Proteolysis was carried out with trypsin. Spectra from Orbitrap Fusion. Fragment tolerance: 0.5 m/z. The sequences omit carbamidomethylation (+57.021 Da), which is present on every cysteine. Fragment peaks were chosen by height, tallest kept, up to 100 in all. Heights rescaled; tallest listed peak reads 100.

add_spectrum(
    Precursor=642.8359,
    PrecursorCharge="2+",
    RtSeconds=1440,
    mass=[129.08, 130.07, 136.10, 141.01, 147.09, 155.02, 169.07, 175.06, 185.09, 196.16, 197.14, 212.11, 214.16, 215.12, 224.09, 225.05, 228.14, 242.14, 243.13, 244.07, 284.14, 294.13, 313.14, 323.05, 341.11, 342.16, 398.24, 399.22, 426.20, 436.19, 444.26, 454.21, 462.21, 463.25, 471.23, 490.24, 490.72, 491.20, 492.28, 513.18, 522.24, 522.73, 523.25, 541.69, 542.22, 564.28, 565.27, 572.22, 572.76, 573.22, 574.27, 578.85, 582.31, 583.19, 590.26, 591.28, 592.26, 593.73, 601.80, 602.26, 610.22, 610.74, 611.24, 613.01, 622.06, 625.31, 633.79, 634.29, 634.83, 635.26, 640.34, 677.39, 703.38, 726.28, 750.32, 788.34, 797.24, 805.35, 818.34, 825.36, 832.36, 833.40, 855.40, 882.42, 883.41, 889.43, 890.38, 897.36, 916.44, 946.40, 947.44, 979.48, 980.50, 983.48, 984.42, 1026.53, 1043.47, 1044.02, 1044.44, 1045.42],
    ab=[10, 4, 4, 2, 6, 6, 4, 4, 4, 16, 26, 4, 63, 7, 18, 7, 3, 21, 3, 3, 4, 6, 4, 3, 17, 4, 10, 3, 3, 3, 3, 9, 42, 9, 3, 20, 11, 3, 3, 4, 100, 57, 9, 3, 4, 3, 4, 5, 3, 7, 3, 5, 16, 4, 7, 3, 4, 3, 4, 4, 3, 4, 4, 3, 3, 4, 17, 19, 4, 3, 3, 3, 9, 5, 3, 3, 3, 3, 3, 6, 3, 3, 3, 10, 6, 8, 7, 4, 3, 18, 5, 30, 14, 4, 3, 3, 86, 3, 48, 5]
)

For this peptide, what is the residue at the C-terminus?
K = lysine.

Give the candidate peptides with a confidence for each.
- QLPGGEIQPAM[+15.9949]K	confident, 99%

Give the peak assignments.
y1-H2O: 129.08
y1: 147.09
a2: 214.16
b2-H2O: 224.09
b2: 242.14
y2: 294.13
b5-NH3: 436.19
y4-H2O: 444.26
y4: 462.21
y4 13C: 463.25
y10^2: 522.24
b6-H2O: 564.28
b6-NH3: 565.27
y5-NH3: 573.22
y5-NH3 13C: 574.27
b6: 582.31
b6 13C: 583.19
y5: 590.26
y5 13C: 591.28
precursor-H2O^2: 633.79
b7-H2O: 677.39
y6: 703.38
b8-H2O: 805.35
y7: 832.36
y8: 889.43
y9: 946.40
y9 13C: 947.44
y10: 1043.47

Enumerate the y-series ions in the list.
y1, y2, y4, y5, y6, y7, y8, y9 and y10.

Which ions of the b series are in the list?
b2 and b6.

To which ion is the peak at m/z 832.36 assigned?
The peak at m/z 832.36 is y7: the last 7 residues (EIQPAMK), charge 1+.